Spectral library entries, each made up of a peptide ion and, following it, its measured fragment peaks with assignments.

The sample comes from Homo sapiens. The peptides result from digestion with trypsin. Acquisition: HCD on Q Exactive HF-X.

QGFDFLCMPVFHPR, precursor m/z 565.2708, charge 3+
120.081	935	immonium F
120.091	50	?
123.081	41	?
127.037	36	?
127.193	37	?
129.102	192	?
130.065	40	?
130.086	73	?
131.070	38	?
133.065	55	?
133.086	462	?
136.075	111	?
140.906	37	?
141.065	43	?
143.117	140	?
145.060	131	?
147.112	76	?
153.239	35	?
156.852	39	?
156.930	42	?
157.133	51	?
158.091	72	a2
159.058	59	?
159.091	75	?
169.133	243	PV-CO internal
171.112	130	?
173.092	45	?
175.118	130	y1
177.113	152	?
178.114	89	?
186.086	74	b2
187.107	114	?
197.128	175	PV internal
198.499	36	?
198.540	47	?
199.180	43	?
201.123	48	?
205.119	46	y3^2+
207.060	120	?
213.085	74	?
215.138	60	?
217.098	91	LC internal
233.164	105	FL-CO internal
235.107	92	FD-CO internal
242.148	64	?
243.132	45	?
255.142	55	y2-NH3
259.294	36	?
259.363	54	?
261.158	69	FL internal
263.103	147	FD internal
272.171	312	y2
274.100	37	?
278.652	37	y4^2+
288.131	46	?
306.073	35	?
316.127	136	b3-NH3
320.122	67	GFD internal
333.152	46	b3
352.257	45	?
352.996	41	?
364.165	115	FLC internal
376.712	552	y6^2+
385.147	60	?
409.228	187	y3
419.212	56	?
419.907	35	?
430.169	85	b4-H2O
431.157	226	b4-NH3
442.231	85	y7^2+
460.223	51	?
493.737	39	y8^2+
507.167	35	?
508.255	35	?
548.328	99	?
548.412	115	?
556.297	463	y4
571.297	36	?
577.237	91	b5-H2O
578.228	52	b5-NH3
595.249	68	b5
612.292	38	?
626.101	37	?
648.346	128	?
655.364	173	y5
684.362	39	?
690.316	60	b6-H2O
735.391	59	y6-NH3
752.417	999	y6
753.289	36	?
754.415	91	?
793.334	158	b7-H2O
883.450	87	y7
924.368	38	b8-H2O
925.354	39	b8-NH3
986.463	148	y8
1034.673	47	?
1099.537	41	y9
1408.777	46	?
1412.446	45	?
Reliability: 0.99

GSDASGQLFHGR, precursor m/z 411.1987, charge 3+
86.097	905	immonium L/I
87.044	32	?
88.040	62	immonium D
89.060	28	?
99.056	118	?
101.071	75	immonium Q
102.055	38	?
103.039	89	?
103.076	21	?
107.071	34	?
110.071	993	immonium H
112.087	32	immonium R-NH3
113.071	70	?
115.086	22	?
116.071	25	?
117.066	184	a2
120.081	136	immonium F
127.050	86	b2-H2O
129.102	90	?
130.086	35	?
131.081	219	?
136.075	30	?
138.066	43	?
141.065	38	?
143.118	26	?
145.060	195	b2
147.063	21	?
147.112	48	?
157.060	24	?
158.091	36	y1-NH3
159.076	350	?
159.112	187	?
163.072	29	?
163.096	594	?
173.128	247	?
175.119	220	y1
183.112	31	?
185.055	33	?
185.164	25	?
186.087	39	?
187.021	58	?
187.071	64	?
187.107	34	?
191.091	276	?
197.127	22	?
198.547	20	?
199.180	80	?
201.123	68	?
203.064	27	?
204.049	999	?
209.101	737	?
212.117	32	?
221.988	32	?
232.140	96	y2
242.076	84	b3-H2O
245.123	39	?
254.150	63	?
257.139	236	?
260.086	49	b3
273.119	52	SGQ internal
275.143	30	?
285.134	203	?
288.202	54	?
323.174	22	?
331.686	88	?
369.122	24	?
369.198	119	y3
370.693	37	y6-NH3^2+
375.233	51	?
379.206	28	y6^2+
386.200	21	?
394.171	32	?
402.711	36	?
407.718	60	y7^2+
430.185	21	?
435.236	59	?
448.196	20	?
451.236	135	y8^2+
468.247	22	?
485.284	180	?
486.753	39	y9^2+
504.221	54	?
516.266	154	y4
532.254	25	?
538.297	379	?
544.265	32	y10^2+
549.279	505	?
549.375	25	?
551.278	33	?
560.243	24	?
598.368	113	?
629.355	104	y5
633.320	36	?
634.323	96	?
662.363	156	?
685.366	466	?
749.398	77	?
759.377	28	?
814.424	36	y7
1035.327	21	?
Reliability: 0.99

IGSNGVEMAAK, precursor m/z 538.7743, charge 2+
78.058	24	?
84.045	54	immonium E-H2O
84.081	336	immonium K-NH3
86.097	999	immonium L/I
87.056	35	immonium N
101.071	90	?
102.056	56	immonium E
104.053	24	immonium M
110.071	127	?
112.087	47	?
115.087	33	?
120.081	66	?
127.086	30	?
129.102	408	y1-H2O
130.086	72	y1-NH3
136.075	116	?
140.837	43	?
143.118	82	a2
147.112	160	y1
149.045	36	?
157.110	23	?
158.093	38	?
159.077	33	?
159.091	35	?
167.055	60	?
169.134	45	?
171.112	207	b2
173.128	42	?
175.119	218	?
180.101	102	?
183.113	44	?
186.124	53	?
197.129	45	?
201.098	66	?
203.370	31	?
218.150	65	y2
221.129	29	?
225.650	47	?
226.154	25	?
234.145	22	?
237.123	46	?
244.164	27	?
258.144	25	b3
259.310	27	?
259.429	23	?
261.125	38	?
278.153	22	?
281.050	29	?
283.050	26	?
285.133	33	?
289.187	42	y3
299.061	162	?
300.060	106	?
300.322	22	?
301.058	167	?
302.057	23	?
313.150	31	?
361.028	33	?
417.035	91	?
420.226	24	y4
422.201	23	?
429.231	33	?
440.211	122	?
473.233	33	?
495.244	30	?
506.243	60	?
507.251	200	?
507.607	23	?
508.699	24	?
514.771	33	?
521.272	139	?
522.254	74	?
529.769	28	p-H2O^2+
530.262	42	p-NH3^2+
549.271	81	y5
610.312	60	?
610.647	40	?
622.290	31	?
637.987	25	?
638.318	24	?
648.336	35	y6
650.332	24	?
659.317	24	?
705.363	100	y7
706.357	28	?
747.409	37	?
792.460	48	?
801.379	48	?
812.417	38	?
815.454	53	?
819.399	44	y8
827.428	23	?
862.421	27	?
875.461	42	?
906.437	62	y9
907.428	24	?
945.450	26	y10-H2O
948.445	36	?
963.454	188	y10
1035.580	23	?
Reliability: 0.99